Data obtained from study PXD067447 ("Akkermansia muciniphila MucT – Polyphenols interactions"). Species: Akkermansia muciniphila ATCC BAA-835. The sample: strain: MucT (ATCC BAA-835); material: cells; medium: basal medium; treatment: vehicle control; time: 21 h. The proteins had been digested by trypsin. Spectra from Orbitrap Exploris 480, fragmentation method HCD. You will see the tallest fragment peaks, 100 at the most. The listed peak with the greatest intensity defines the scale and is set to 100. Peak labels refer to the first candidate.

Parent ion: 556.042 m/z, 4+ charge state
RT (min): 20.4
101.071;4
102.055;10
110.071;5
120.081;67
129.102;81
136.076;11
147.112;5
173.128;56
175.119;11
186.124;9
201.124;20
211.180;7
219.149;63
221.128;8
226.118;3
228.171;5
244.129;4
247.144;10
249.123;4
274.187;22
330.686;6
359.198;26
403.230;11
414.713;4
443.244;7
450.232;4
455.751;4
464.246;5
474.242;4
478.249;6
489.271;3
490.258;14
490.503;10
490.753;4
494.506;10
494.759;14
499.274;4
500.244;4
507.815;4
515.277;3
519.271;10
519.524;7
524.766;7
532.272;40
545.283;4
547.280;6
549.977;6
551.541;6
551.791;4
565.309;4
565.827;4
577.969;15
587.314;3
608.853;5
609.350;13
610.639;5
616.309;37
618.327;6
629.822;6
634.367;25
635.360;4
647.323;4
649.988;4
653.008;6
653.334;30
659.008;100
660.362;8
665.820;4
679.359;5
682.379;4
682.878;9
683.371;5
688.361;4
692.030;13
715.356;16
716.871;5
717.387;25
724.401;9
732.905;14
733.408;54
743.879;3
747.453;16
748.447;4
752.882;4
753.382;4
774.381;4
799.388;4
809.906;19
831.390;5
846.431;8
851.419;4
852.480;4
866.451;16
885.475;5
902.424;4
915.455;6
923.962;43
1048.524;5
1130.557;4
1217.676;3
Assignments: 102.055: Imm-E; 120.081: Imm-F; 175.119: y1; 186.124: int GK; 219.149: a2; 228.171: int VK; 244.129: int KD; 247.144: b2; 274.187: y2; 330.686: y5++; 359.198: y6++; 403.230: y3; 414.713: y7-H2O++; 474.242: y8++; 478.249: y12+++; 490.258: b4; 494.506: y17++++; 494.759: y17++++ M+1; 500.244: int DRLD; 519.271: y18++++; 519.524: y18++++ M+1; 524.766: y9++; 532.272: y4; 551.541: p-H2O++++; 551.791: p-NH3++++; 577.969: y15+++; 587.314: b10++; 616.309: y16+++; 629.822: y11-H2O++; 649.988: b17+++; 659.008: y17+++; 660.362: y5; 679.359: b12-H2O++; 688.361: b12++; 692.030: y18+++; 716.871: y12++; 717.387: y6; 743.879: b13-H2O++; 752.882: b13++; 753.382: b13++ M+1; 774.381: y13++; 809.906: y14++; 846.431: y7; 866.451: y15++; 915.455: y16-NH3++; 923.962: y16++; 1048.524: y9
Ranked matches: {"FVKDIADRLDTTEGKEEVR": "99%"}
PTMs: none
Formula: C95H157N27O34
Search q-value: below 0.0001
Measured neutral mass: 2220.139 Da